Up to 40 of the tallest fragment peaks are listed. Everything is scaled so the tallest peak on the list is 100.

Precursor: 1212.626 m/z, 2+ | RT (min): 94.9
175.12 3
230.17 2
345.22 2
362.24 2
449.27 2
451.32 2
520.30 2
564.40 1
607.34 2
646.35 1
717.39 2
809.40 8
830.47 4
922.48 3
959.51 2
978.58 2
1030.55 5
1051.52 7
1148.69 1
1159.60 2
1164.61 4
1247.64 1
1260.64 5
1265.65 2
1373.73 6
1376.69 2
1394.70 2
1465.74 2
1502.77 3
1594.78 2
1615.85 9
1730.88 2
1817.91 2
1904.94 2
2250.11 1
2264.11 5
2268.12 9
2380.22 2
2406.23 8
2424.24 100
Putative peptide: [+304.2071]-GSASSDLELTEAELATAEAVR
P(correct): 0.99
Competing matches: none
Mods: a TMTpro tag on the N-terminus; Calculated monoisotopic mass: 2423.2352 Da; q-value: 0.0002; Neutral mass: 2423.237 Da
Ion assignments:
175.12,y1
345.22,y3
362.24,b1
449.27,b2
520.30,b3
607.34,b4
646.35,y6
717.39,y7
809.40,b6
830.47,y8
922.48,b7
959.51,y9
1030.55,y10
1051.52,b8
1159.60,y11
1164.61,b9
1247.64,b10-H2O
1260.64,y12
1265.65,b10
1373.73,y13
1376.69,b11-H2O
1394.70,b11
1465.74,b12
1502.77,y14
1594.78,b13
1615.85,y15
1730.88,y16
1817.91,y17
1904.94,y18
2424.24,p

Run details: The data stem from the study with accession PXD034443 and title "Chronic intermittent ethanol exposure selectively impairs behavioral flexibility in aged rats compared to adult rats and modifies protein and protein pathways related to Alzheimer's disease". The origin of the sample is Rattus norvegicus. Sample details: material: hippocampus; time: young adult (8 weeks old at start); tmt mix: ethanol gavage and water gavage rats; fraction: 5. Proteins were subjected to digestion with trypsin. Acquired on Q Exactive HF.